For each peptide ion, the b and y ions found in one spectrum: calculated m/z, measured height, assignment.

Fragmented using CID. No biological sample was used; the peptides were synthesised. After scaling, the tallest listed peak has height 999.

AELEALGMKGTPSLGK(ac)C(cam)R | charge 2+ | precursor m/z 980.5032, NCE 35
314.171	30 b3
335.150	20 y2
443.214	10 b4
500.760	10 b10 2+
505.255	20 y3
514.251	50 b5
551.284	20 b11 2+
562.277	90 y4
573.308	40 y10 2+
627.335	40 b6
638.829	30 y11 2+
667.339	50 y12 2+
675.361	50 y5
684.356	100 b7
723.881	90 y13 2+
759.400	190 y14 2+
762.393	40 y6
815.397	160 b8
823.921	50 y15 2+
859.445	769 y7
880.463	330 y16 2+
893.447	20 b17 2+
943.492	40 b9
944.985	30 y17 2+
960.493	160 y8
1000.513	110 b10
1017.515	999 y9
1101.561	270 b11
1145.609	430 y10
1198.614	10 b12
1276.650	180 y11
1285.646	20 b13
1333.672	509 y12
1398.730	40 b14
1446.756	110 y13
1455.751	10 b15
1517.793	40 y14
1625.857	20 b16
1646.835	10 y15
1785.887	20 b17

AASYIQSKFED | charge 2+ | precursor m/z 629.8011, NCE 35
230.114	40 b3
263.087	60 y2
313.145	40 y5 2+
377.174	30 y6 2+
393.177	100 b4
410.156	200 y3
425.227	70 b8 2+
433.716	110 y7 2+
498.761	200 b9 2+
506.261	330 b5
515.248	340 y8 2+
538.251	280 y4
558.764	240 y9 2+
563.282	999 b10 2+
594.283	310 y10 2+
634.320	70 b6
721.352	130 b7
753.341	470 y6
849.446	470 b8
866.425	350 y7
996.515	569 b9
1029.489	90 y8
1116.521	110 y9
1125.557	80 b10

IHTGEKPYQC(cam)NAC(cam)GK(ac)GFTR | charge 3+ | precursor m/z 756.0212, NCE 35
251.150	130 b2
276.167	10 y2
333.682	40 b6 2+
352.198	30 b3
423.235	10 y3
434.211	20 y7 2+
480.257	80 y4
538.262	20 b5
606.766	20 y10 2+
607.785	20 b10 2+
650.362	20 y5
664.806	20 b11 2+
666.357	20 b6
670.795	10 y11 2+
700.325	70 b12 2+
707.383	120 y6
780.340	40 b13 2+
800.853	70 y13 2+
864.901	70 y14 2+
867.414	130 y7
893.904	40 b15 2+
922.414	10 b16 2+
926.473	20 b8
929.422	30 y15 2+
938.451	70 y8
957.933	460 y16 2+
995.949	10 b17 2+
1008.457	999 y17 2+
1046.472	20 b18 2+
1052.494	40 y9
1054.532	20 b9
1212.525	30 y10
1600.699	20 y13

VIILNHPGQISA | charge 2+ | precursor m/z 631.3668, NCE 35
213.160	160 b2
290.171	50 y3
326.244	190 b3
345.719	20 b6 2+
355.185	20 y7 2+
394.245	30 b7 2+
412.206	80 y8 2+
418.230	30 y4
422.756	50 b8 2+
439.328	130 b4
468.749	60 y9 2+
475.251	30 y5
486.785	210 b9 2+
525.291	749 y10 2+
543.327	350 b10 2+
553.371	210 b5
572.304	999 y6
581.833	320 y11 2+
586.843	989 b11 2+
690.430	200 b6
709.363	190 y7
787.482	60 b7
823.406	460 y8
844.504	80 b8
936.490	430 y9
972.562	260 b9
1049.574	440 y10
1085.647	350 b10

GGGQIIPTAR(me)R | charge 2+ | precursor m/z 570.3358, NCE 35
172.072	30 b3
175.119	170 y1
300.130	260 b4
307.690	230 y5 2+
345.236	20 y2
364.232	210 y6 2+
413.214	509 b5
416.273	30 y3
420.774	90 y7 2+
483.280	40 b10 2+
484.804	120 y8 2+
513.314	310 y9 2+
517.320	70 y4
526.298	340 b6
541.825	340 y10 2+
614.373	999 y5
623.351	20 b7
724.399	20 b8
727.457	220 y6
795.436	40 b9
840.541	60 y7
965.553	410 b10

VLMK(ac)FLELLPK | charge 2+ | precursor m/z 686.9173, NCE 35
213.160	40 b2
244.166	370 y2
344.200	20 b3
357.250	240 y3
470.334	140 y4
514.306	130 b4
515.321	60 y8 2+
580.841	999 y9 2+
599.376	250 y5
637.383	110 y10 2+
661.374	120 b5
712.460	220 y6
774.458	160 b6
859.529	519 y7
903.501	150 b7
1016.585	440 b8
1029.634	250 y8
1129.669	839 b9
1160.675	280 y9
1226.722	20 b10

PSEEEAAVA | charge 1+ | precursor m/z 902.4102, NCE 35
443.177	90 b4
572.220	100 b5
643.257	120 b6
714.294	470 b7
813.362	999 b8

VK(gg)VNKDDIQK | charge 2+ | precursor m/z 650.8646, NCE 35
275.171	130 y2
342.214	230 b2
388.255	400 y3
399.727	10 b6 2+
441.282	200 b3
457.241	70 b7 2+
480.261	20 y8 2+
503.282	490 y4
513.783	120 b8 2+
555.325	120 b4
577.812	210 b9 2+
601.330	430 y9 2+
618.309	390 y5
683.420	70 b5
746.404	130 y6
798.447	340 b6
860.447	400 y7
913.474	699 b7
959.516	999 y8
1026.558	500 b8
1154.616	370 b9

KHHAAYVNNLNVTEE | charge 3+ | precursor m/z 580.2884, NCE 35
277.103	40 y2
378.151	60 y3
404.217	20 b7 2+
477.219	20 y4
518.260	10 b9 2+
631.823	60 b11 2+
681.357	400 b12 2+
731.881	509 b13 2+
796.402	999 b14 2+
805.882	50 y14 2+

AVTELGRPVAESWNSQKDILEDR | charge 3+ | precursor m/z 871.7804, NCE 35
272.160	20 b3
290.146	270 y2
401.203	60 b4
412.735	10 b8 2+
419.188	100 y3
444.743	40 y7 2+
497.788	40 b10 2+
508.772	20 y8 2+
514.287	50 b5
532.273	290 y4
552.288	140 y9 2+
562.309	20 b11 2+
571.309	20 b6
605.825	60 b12 2+
609.310	190 y10 2+
645.357	759 y5
698.865	40 b13 2+
702.349	150 y11 2+
727.410	509 b7
745.865	659 y12 2+
755.886	40 b14 2+
760.384	909 y6
799.402	80 b15 2+
810.387	210 y13 2+
824.462	80 b8
845.905	220 y14 2+
888.479	470 y7
895.439	70 y15 2+
923.531	330 b9
927.479	40 b17 2+
943.966	430 y16 2+
984.992	999 b18 2+
994.568	270 b10
1016.537	270 y8
1022.016	70 y17 2+
1041.534	410 b19 2+
1050.527	559 y18 2+
1098.076	50 b20 2+
1103.569	440 y9
1107.069	150 y19 2+
1123.611	779 b11
1162.598	430 b21 2+
1171.590	190 y20 2+
1210.643	430 b12
1217.612	300 y10
1220.111	480 b22 2+
1222.114	320 y21 2+
1271.648	10 y22 2+
1396.722	250 b13
1403.691	60 y11
1490.723	50 y12
1510.765	210 b14
1597.797	100 b15
1619.766	10 y13
1690.803	10 y14
1725.855	90 b16

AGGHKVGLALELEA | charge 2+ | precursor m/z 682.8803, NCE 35
219.098	10 y2
323.146	30 b4
332.182	40 y3
396.230	20 b9 2+
451.241	70 b5
452.772	80 b10 2+
461.224	40 y4
517.293	290 b11 2+
521.811	20 y10 2+
550.310	120 b6
574.308	709 y5
590.340	100 y11 2+
607.331	70 b7
618.851	70 y12 2+
638.356	999 b13 2+
645.345	70 y6
647.362	180 y13 2+
720.415	130 b8
758.429	30 y7
791.452	90 b9
815.451	40 y8
904.536	180 b10
914.519	30 y9
1033.579	190 b11
1042.614	30 y10
1146.663	90 b12